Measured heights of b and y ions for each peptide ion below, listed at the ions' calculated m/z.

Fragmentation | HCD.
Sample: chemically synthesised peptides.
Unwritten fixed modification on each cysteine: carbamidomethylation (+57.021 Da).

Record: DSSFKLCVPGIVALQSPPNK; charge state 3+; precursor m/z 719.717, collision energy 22
147.113   14 y1;
228.134   11 y4++;
261.156   9 y2;
427.740   11 y8++;
455.261   100 y4;
469.226   6 b8++;
477.274   24 y9++;
542.293   55 y5;
546.263   18 b10++;
602.805   54 b11++;
610.854   72 y12++;
652.339   61 b12++;
670.352   50 y6;
687.858   83 b13++;
744.400   18 b14++;
783.436   44 y7;
808.429   10 b15++;
838.376   7 b7;
851.945   54 b16++;
854.473   60 y8;
937.445   69 b8;
948.998   17 b18++;
953.541   41 y9;
1091.519   16 b10;
1204.603   31 b11;
1220.700   9 y12;
1487.793   5 b14

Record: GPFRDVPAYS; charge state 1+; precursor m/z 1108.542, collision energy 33
155.081   14 b2;
269.113   14 y2;
302.150   14 b3;
340.150   3 y3;
437.203   37 y4;
458.251   32 b4;
536.271   4 y5;
573.278   100 b5;
672.346   34 b6;
769.399   3 b7;
807.400   7 y7;
840.436   12 b8;
954.468   5 y8;
1003.500   31 b9;
1051.521   4 y9

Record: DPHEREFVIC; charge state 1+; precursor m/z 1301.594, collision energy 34
179.048   1 y1;
292.133   1 y2;
350.146   1 b3;
479.188   1 b4;
538.269   1 y4;
635.290   1 b5;
764.332   1 b6;
823.413   7 y6;
952.456   2 y7;
1010.469   1 b8;
1089.515   3 y8;
1123.553   3 b9;
1186.567   100 y9

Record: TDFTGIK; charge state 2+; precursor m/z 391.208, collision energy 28
147.113   19 y1;
217.082   41 b2;
260.197   4 y2;
317.218   20 y3;
364.150   3 b3;
418.266   31 y4;
565.334   100 y5;
680.361   64 y6